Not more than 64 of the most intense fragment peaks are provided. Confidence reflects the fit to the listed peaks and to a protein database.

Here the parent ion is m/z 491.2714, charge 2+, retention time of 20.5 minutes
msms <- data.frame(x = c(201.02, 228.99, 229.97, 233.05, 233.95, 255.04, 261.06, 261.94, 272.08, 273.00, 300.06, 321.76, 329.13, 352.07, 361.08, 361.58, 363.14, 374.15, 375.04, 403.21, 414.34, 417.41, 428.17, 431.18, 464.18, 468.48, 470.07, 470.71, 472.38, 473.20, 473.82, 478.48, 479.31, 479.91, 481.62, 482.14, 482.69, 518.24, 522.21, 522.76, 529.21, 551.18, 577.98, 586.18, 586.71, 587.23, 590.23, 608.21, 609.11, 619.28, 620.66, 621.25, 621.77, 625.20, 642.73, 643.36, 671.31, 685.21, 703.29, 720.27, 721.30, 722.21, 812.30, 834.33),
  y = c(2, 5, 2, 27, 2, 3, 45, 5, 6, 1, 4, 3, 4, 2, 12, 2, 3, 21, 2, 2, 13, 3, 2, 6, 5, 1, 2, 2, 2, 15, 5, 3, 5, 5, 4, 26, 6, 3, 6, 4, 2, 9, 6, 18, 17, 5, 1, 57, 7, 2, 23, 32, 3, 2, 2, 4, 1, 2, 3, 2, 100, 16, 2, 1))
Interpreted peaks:
- 363.14: y3+
- 464.18: y4+
- 551.18: y5+
- 608.21: y6+
- 721.30: y7+
- 361.08: y7++
- 261.06: b2+
- 374.15: b3+
- 431.18: b4+
- 518.24: b5+
- 619.28: b6+
- 720.27: b7+
- 233.05: a2+
- 482.14: precursor-H2O++
- 375.04: b3+ isotope
- 609.11: y6+ isotope
- 722.21: y7+ isotope
Best candidate: FLIGSTTSR (very strong)
Modifications: none | Formula: C43H72N12O14 | Theoretical neutral mass: 980.5291 Da | Precursor mass error: -0.9 ppm | Intensity explained: 58% | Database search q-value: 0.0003 | Source protein: C4b-binding protein alpha chain (C4BPA, P04003) | Location: 145-153 | Organism: Homo sapiens | Precursor neutral mass: 980.528 Da | Peptide ends: one end was not made by the enzyme

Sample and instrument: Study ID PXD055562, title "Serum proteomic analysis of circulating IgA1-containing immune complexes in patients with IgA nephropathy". The specimen is from Homo sapiens. Digest: trypsin. The experiment used LTQ Orbitrap Velos as its mass spectrometer. Fragment tolerance: 0.5 m/z.